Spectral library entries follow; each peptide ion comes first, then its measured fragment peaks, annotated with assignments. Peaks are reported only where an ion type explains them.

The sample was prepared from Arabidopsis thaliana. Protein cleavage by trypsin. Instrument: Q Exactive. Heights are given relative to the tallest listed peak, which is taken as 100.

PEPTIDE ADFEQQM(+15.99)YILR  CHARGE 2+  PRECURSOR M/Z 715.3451
401.2921 27 y3
564.3565 40 y4
711.3861 35 y5
775.4534 58 y6-CH4SO
822.4210 13 y6-NH3
839.4467 70 y6
903.5086 75 y7-CH4SO
950.4792 30 y7-NH3
967.5067 100 y7
1032.5524 65 y8-CH4SO
1078.5237 20 y8-H2O
1096.5496 60 y8
1179.6226 25 y9-CH4SO
How sure: 99%